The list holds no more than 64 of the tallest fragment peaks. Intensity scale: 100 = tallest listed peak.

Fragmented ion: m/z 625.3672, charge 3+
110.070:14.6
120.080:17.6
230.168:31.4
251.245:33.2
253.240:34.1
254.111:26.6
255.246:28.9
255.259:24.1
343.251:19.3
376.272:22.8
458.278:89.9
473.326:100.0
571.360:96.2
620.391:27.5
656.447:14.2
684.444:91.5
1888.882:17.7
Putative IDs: {"(tmt)-LDLIPSSALDFPK(tmt)": "very strong"}
Modifications: a TMT 6/10/11-plex tag on the N-terminus and a TMT 6/10/11-plex tag on K13 | Formula: C82[13C]8H146N16[15N]2O24 | Calculated mass: 1873.0966 Da | Intensity explained: 74% | Cleavages seen: 7 of 12 | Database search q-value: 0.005 | Neutral mass: 1873.080 Da | Order not shown by the fragments: P5-D10
Matched peaks: Imm-F at 120.080, whole tag at 230.168, b1 at 343.251, y1 at 376.272, b2 at 458.278, y2 at 473.326, b3 at 571.360, y3 at 620.391, a4 at 656.447, b4 at 684.444

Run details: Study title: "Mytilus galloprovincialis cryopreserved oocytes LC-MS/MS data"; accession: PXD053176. The biological source of the sample is Mytilus galloprovincialis. Sample conditions: material: oocytes; multiplexed conditions: seawater control, DMSO 1.5 M, ethylene glycol 1.5 M, each cryoprotectant with flash freezing or monitored slow freezing; fraction: 7. enzyme=trypsin. What were the spectra measured on? LTQ Orbitrap Elite.